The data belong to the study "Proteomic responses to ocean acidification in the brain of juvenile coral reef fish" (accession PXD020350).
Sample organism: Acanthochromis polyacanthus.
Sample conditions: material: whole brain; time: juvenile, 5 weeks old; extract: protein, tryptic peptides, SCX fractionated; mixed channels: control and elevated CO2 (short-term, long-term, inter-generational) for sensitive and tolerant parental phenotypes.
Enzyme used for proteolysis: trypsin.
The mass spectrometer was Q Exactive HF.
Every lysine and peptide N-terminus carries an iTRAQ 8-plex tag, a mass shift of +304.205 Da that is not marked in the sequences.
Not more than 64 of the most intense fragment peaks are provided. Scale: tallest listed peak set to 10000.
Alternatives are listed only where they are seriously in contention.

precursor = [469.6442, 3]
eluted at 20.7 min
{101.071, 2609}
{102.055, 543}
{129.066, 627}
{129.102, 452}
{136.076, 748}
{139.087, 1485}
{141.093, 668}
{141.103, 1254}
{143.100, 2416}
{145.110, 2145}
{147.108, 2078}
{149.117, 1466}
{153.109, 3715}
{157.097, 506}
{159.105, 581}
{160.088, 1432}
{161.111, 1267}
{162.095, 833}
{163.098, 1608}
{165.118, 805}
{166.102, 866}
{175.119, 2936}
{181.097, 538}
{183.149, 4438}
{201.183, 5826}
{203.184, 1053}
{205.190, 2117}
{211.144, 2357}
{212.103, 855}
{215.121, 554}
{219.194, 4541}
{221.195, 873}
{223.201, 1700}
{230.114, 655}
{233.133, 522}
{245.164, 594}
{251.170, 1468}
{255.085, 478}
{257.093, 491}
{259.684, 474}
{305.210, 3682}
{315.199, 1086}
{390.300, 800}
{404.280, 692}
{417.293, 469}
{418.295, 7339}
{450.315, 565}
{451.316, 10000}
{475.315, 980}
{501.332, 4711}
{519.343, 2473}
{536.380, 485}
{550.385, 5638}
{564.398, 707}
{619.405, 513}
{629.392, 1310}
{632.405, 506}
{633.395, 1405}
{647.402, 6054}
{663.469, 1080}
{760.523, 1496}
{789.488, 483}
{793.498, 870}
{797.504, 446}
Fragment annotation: y1+ +K 451.32 | y2+ +V 550.39 | y3+ +L 663.47 | y4+ +P 760.52 | b1+ +L 418.30 | b2+ +T 519.34 | b3+ +Q 647.40 | b2-H2O+ 501.33 | b3-H2O+ 629.39 | a1+ 390.30 | a3+ 619.41 | Imm-Q 101.07 | cleaved tag 305.21
Proposed peptides:
1. LTQPLVK: high, 99%
Mods: only the fixed ones | Calculated monoisotopic mass: 1405.9118 Da | Intensity explained: 42% | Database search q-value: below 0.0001 | Protein's organism: Acanthochromis polyacanthus | Measured neutral mass: 1405.911 Da | Residues the ladder does not order: none